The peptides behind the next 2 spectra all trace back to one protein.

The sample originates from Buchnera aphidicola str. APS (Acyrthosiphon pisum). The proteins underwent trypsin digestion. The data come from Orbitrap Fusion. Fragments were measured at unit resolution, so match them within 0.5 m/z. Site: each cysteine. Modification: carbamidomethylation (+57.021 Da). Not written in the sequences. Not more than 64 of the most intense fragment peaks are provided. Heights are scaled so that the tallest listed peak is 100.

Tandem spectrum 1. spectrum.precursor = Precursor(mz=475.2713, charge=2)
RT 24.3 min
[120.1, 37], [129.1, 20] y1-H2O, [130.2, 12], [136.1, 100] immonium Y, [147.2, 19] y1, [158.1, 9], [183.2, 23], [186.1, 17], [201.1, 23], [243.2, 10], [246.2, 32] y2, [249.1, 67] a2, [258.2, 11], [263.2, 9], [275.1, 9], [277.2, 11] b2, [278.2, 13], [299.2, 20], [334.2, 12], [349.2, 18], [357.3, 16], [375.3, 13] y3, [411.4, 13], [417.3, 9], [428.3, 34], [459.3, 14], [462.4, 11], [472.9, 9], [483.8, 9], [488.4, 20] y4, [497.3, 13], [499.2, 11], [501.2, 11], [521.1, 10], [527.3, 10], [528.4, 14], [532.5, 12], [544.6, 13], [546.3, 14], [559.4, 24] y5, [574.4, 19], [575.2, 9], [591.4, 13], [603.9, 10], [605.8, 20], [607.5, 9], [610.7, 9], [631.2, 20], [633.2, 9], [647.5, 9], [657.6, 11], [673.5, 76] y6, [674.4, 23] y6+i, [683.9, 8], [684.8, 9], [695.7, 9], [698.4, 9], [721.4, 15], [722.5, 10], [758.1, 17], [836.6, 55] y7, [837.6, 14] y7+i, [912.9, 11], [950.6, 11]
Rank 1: IYNALEVK [high, 99%]

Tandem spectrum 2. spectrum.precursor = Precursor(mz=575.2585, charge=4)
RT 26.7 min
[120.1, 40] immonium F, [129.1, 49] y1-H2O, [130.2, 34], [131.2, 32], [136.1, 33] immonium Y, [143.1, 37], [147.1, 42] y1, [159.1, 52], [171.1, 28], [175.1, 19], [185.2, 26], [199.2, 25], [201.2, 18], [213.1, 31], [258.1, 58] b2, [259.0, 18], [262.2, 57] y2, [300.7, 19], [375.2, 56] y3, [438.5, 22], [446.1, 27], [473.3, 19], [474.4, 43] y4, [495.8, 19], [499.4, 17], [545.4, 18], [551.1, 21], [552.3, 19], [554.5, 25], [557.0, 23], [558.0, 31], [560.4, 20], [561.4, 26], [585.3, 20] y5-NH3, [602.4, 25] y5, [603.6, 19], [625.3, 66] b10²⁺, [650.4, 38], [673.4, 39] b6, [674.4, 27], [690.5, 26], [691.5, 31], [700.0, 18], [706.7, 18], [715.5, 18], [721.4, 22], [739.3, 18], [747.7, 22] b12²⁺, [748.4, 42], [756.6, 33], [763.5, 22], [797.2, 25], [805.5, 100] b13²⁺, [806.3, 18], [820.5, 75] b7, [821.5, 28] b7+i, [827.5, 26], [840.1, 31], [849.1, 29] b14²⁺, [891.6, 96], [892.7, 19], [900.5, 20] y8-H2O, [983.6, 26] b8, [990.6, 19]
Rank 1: TREGNDFYHEMNDSQVLDK [high, 99%]

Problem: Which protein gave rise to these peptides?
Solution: ATP synthase subunit beta (atpD, P57124).

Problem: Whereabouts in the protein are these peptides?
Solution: IYNALEVK (26-33), TREGNDFYHEMNDSQVLDK (189-207).

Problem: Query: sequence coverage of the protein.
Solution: Coverage: 27 of 465 residues, 6%.